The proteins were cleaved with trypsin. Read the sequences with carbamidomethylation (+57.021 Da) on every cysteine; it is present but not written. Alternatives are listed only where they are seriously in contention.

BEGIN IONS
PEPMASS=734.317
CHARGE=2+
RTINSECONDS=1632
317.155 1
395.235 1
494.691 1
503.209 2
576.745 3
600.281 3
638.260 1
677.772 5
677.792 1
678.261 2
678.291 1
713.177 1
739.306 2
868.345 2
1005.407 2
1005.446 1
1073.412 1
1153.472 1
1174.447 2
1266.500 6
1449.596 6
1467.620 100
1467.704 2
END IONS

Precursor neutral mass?
The value is 1466.619 Da, the product of (m/z − 1.00728) and 2.

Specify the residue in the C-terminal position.
Lysine, K.

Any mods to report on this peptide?
Yes. Mods: phosphorylation on Y8.

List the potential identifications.
ISDFHETY[Phospho]TFK, 99%

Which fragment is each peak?
395.235 → y3
494.691 → y7-NH3++
503.209 → y7++
576.745 → y8++
600.281 → b5
638.260 → y4
677.772 → y10++
739.306 → y5
868.345 → y6
1005.407 → y7
1073.412 → b8
1174.447 → b9
1467.620 → precursor

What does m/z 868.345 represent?
That's y6 at m/z 868.345, in other words the last 6 residues (ETYTFK), charge 1+.

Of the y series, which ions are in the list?
y3, y4, y5, y6, y7, y8 and y10.

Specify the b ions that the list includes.
b5, b8 and b9.